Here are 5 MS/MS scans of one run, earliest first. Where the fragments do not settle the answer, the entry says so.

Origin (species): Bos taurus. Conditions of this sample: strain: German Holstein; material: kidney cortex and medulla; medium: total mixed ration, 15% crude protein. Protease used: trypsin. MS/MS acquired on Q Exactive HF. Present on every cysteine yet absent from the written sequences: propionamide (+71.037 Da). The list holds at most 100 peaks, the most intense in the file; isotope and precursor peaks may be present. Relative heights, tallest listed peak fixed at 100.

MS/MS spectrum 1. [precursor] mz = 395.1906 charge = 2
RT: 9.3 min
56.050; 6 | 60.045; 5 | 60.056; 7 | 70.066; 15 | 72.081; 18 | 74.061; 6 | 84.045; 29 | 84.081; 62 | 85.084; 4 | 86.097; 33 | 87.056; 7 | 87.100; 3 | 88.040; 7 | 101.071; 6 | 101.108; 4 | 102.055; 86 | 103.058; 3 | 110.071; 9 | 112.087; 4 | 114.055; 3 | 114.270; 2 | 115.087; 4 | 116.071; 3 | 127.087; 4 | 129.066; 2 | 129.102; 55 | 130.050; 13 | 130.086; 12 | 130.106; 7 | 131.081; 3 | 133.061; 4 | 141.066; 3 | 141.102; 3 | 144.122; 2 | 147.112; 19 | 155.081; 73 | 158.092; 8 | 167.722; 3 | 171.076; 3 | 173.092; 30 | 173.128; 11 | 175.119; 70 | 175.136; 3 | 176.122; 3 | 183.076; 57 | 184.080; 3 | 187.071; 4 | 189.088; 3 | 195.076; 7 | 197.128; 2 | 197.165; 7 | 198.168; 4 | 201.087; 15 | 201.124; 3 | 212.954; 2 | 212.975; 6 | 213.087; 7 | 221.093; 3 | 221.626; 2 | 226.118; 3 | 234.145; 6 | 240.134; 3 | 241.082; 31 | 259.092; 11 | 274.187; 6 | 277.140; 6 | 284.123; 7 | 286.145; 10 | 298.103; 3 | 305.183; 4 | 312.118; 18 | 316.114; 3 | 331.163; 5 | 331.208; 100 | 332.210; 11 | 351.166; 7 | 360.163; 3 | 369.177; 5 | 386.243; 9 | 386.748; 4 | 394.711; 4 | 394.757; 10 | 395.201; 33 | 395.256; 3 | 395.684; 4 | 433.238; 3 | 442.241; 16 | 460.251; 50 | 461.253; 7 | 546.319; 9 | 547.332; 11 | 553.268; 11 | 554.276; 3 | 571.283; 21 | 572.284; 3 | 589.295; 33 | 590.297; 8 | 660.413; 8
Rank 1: EAEEGVR
Confidence: very strong, 99%
Intensity explained: 52%
Protein's organism: Bos taurus
Peaks accounted for:
m/z 175.119: y1
m/z 274.187: y2
m/z 331.208: y3
m/z 460.251: y4
m/z 589.295: y5
m/z 201.087: b2
m/z 158.092: y1-NH3
m/z 442.241: y4-H2O
m/z 221.626: y4-H2O^2+
m/z 571.283: y5-H2O
m/z 286.145: y5-H2O^2+
m/z 183.076: b2-H2O
m/z 312.118: b3-H2O
m/z 102.055: a1
m/z 173.092: a2
m/z 187.071: int EG
m/z 241.082: int EE-H2O
m/z 259.092: int EE
m/z 298.103: int EEG-H2O
m/z 316.114: int EEG
m/z 72.081: imm(V)
m/z 84.045: imm(E-H2O)
m/z 112.087: imm(R-NH3)
m/z 103.058: a1 M+1
m/z 176.122: y1 M+1
m/z 184.080: b2-H2O M+1
m/z 332.210: y3 M+1
m/z 461.253: y4 M+1
m/z 572.284: y5-H2O M+1
m/z 590.297: y5 M+1

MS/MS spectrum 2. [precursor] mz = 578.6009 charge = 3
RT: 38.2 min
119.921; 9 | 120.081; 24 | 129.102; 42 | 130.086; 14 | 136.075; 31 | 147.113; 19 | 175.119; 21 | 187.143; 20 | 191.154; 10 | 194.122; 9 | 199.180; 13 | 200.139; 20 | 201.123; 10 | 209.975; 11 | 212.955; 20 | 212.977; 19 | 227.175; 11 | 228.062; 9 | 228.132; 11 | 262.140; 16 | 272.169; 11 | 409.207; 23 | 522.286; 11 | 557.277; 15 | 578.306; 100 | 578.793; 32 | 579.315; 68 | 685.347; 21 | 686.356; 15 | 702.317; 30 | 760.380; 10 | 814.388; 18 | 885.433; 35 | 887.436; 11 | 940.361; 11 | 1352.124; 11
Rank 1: KM(+15.99)GAPGSGM(+15.99)AEYLFDK
Confidence: very strong, 99%
Intensity explained: 39%
Peaks accounted for:
m/z 147.113: y1
m/z 262.140: y2
m/z 409.207: y3
m/z 522.286: y4
m/z 685.347: y5
m/z 814.388: y6
m/z 885.433: y7
m/z 702.317: b8
m/z 129.102: y1-H2O
m/z 130.086: y1-NH3
m/z 120.081: imm(F)
m/z 136.075: imm(Y)
m/z 686.356: y5 M+1

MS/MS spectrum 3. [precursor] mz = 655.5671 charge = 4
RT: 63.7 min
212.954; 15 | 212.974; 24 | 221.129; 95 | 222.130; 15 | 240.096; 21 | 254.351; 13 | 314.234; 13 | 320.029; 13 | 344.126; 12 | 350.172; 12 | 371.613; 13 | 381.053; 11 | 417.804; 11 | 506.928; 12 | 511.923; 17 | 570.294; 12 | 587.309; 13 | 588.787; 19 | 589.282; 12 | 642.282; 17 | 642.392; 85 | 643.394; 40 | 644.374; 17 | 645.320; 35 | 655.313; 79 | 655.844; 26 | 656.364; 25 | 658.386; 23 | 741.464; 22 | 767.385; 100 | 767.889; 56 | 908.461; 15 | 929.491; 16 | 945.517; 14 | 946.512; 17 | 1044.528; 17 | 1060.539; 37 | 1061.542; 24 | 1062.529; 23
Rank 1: IPMDIMEQQPFLSDSKPSDRER
Confidence: weak, 60%
Next best: none of these (weak, 40%)
Peaks accounted for:
m/z 588.787: y10^2+
m/z 645.320: y11^2+
m/z 767.385: y13^2+
m/z 511.923: y13^3+
m/z 570.294: b5
m/z 344.126: int PMD
m/z 767.889: y13^2+ M+1
Probable co-eluting peptide: TFDGM(+15.99)VPISGIR, charge 2, m/z 654.83; its peaks: y6 642.392, y7 741.464, y9 945.517, y10 1060.539

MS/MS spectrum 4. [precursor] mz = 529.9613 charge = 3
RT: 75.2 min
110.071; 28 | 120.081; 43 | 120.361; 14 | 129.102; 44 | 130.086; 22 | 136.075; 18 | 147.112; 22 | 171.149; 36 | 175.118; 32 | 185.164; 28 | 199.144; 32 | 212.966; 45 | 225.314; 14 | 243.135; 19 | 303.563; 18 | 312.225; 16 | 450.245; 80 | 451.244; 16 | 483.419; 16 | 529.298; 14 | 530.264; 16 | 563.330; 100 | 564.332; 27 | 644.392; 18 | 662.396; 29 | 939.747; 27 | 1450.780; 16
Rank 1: VVIEDEQLVLGAFR
Confidence: strong, 90%
Intensity explained: 54%
Protein's organism: Bos taurus
Peaks accounted for:
m/z 175.118: y1
m/z 450.245: y4
m/z 563.330: y5
m/z 662.396: y6
m/z 199.144: b2
m/z 312.225: b3
m/z 171.149: a2
m/z 243.135: int IE
m/z 120.081: imm(F)
m/z 451.244: y4 M+1
m/z 564.332: y5 M+1

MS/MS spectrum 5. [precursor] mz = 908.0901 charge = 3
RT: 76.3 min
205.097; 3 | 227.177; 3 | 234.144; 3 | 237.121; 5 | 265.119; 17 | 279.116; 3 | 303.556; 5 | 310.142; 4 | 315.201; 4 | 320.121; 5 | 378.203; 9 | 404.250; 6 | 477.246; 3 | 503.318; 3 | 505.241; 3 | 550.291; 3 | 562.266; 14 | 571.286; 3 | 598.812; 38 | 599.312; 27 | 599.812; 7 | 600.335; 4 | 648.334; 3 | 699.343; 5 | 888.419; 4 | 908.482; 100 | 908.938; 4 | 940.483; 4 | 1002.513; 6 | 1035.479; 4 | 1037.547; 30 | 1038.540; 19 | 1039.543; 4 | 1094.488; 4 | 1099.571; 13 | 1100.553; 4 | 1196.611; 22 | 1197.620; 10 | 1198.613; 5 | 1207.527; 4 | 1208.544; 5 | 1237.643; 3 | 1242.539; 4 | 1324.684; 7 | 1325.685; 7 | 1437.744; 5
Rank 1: LGVDQM(+15.99)DLFGDMSTPPDLSSPTSPAK
Confidence: strong, 90%
Intensity explained: 36%
Protein's organism: Bos taurus
Peaks accounted for:
m/z 315.201: y3
m/z 600.335: y6
m/z 1002.513: y10
m/z 1099.571: y11
m/z 550.291: y11^2+
m/z 1196.611: y12
m/z 598.812: y12^2+
m/z 888.419: b8
m/z 1035.479: b9
m/z 1207.527: b11
m/z 310.142: int PPD
m/z 320.121: int FGD
m/z 599.312: y12^2+ M+1
m/z 599.812: y12^2+ M+2
m/z 1197.620: y12 M+1
m/z 1198.613: y12 M+2